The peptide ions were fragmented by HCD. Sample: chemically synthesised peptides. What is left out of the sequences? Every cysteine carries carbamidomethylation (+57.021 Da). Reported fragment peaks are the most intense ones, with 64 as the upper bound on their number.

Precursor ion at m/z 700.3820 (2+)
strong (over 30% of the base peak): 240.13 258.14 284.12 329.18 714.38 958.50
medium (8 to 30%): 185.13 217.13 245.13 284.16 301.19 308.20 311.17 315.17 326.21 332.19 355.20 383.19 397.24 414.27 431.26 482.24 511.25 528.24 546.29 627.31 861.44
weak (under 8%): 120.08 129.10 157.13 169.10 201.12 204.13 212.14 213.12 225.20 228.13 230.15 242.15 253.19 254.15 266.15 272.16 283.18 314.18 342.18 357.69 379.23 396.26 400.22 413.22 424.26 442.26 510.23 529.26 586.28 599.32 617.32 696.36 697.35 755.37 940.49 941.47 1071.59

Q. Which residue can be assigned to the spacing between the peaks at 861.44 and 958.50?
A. A gap of 97.06 fits proline (P), residue mass 97.05.

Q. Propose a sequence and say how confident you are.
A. GSLALPFPADVQGK
Certainty: confident

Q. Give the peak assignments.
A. 204.13 [y(2)], 332.19 [y(3)], 431.26 [y(4)], 546.29 [y(5)], 617.32 [y(6)], 714.38 [y(7)], 357.69 [y(7)++], 861.44 [y(8)], 958.50 [y(9)], 1071.59 [y(10)], 258.14 [b(3)], 329.18 [b(4)], 442.26 [b(5)], 129.10 [y(1)-H2O], 314.18 [y(3)-H2O], 315.17 [y(3)-NH3], 529.26 [y(5)-NH3], 599.32 [y(6)-H2O], 696.36 [y(7)-H2O], 697.35 [y(7)-NH3], 940.49 [y(9)-H2O], 941.47 [y(9)-NH3], 240.13 [b(3)-H2O], 311.17 [b(4)-H2O], 424.26 [b(5)-H2O], 230.15 [a(3)], 301.19 [a(4)], 414.27 [a(5)], 157.13 [int(LA-CO)], 169.10 [int(PA)], 185.13 [int(LA)], 201.12 [int(SL)], 217.13 [int(PF-CO)], 228.13 [int(VQ)], 245.13 [int(PF)], 254.15 [int(SLA-H2O)], 272.16 [int(SLA)], 284.12 [int(PAD)], 383.19 [int(PADV)], 413.22 [int(PFPA)], 511.25 [int(PADVQ)], 528.24 [int(PFPAD)], 627.31 [int(PFPADV)], 120.08 [immonium F]

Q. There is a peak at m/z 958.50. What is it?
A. What appears at m/z 958.50 is y(9), namely the last 9 residues (PFPADVQGK), charge 1+.

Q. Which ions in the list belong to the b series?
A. b3, b4 and b5.